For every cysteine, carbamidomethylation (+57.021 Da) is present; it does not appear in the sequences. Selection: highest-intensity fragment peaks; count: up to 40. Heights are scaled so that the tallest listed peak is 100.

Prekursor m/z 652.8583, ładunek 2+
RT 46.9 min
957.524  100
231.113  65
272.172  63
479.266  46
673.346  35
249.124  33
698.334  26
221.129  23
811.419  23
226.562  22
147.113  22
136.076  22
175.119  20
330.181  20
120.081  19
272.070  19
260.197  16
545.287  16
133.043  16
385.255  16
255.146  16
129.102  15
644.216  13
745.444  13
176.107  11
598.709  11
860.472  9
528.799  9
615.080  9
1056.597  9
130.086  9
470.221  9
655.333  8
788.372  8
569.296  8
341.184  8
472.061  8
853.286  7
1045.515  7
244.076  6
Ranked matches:
1) FTVPDKEVEIK [0.99]
Modifications: none; Chemical formula: C60H97N13O19; Precursor mass error: -0.2 ppm; Share of listed intensity explained: 56%; Cleavages seen: 6 of 10; Taxon: Fervidobacterium changbaicum; Observed mass: 1303.702 Da; Residues whose order the peaks leave open: F1-T2, K6-E9
Interpreted peaks:
  147.113 y1+
  260.197 y2+
  745.444 y6+
  860.472 y7+
  957.524 y8+
  479.266 y8++
  1056.597 y9+
  528.799 y9++
  249.124 b2+
  1045.515 b9+
  129.102 y1-H2O+
  130.086 y1-NH3+
  231.113 b2-H2O+
  330.181 b3-H2O+
  221.129 a2+
  341.184 internal PDK
  569.296 internal PDKEV
  698.334 internal PDKEVE
  120.081 Imm-F

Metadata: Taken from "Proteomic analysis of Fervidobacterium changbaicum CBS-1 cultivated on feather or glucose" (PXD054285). The sample is from Fervidobacterium changbaicum. Conditions of this sample: strain: CBS-1; genome: CP026721. Cleavage enzyme: trypsin. The instrument was Orbitrap Exploris 480.